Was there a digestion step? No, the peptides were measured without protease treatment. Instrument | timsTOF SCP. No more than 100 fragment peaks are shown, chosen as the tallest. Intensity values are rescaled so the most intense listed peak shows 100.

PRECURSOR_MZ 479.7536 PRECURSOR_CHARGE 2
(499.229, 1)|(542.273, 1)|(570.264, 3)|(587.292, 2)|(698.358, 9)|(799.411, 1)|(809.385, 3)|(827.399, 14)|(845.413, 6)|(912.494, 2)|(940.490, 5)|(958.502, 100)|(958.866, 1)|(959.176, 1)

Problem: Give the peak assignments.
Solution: 499.229 b5; 570.264 b6; 698.358 b7; 827.399 b8; 809.385 b8-18; 542.273 a6; 799.411 a8; 958.502 prec

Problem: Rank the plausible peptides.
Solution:
  (pyro)-QSSGRAKEL (0.99)

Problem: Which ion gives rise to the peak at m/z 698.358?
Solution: m/z 698.358 is assigned as b7, that is, the first 7 residues (QSSGRAK), charge 1+.

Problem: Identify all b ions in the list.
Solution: b5, b6, b7 and b8.

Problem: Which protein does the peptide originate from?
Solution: Eukaryotic translation initiation factor 3 subunit C-like protein (EIF3CL, B5ME19), residues 638 to 646; it is shared, with other genes numbering 1.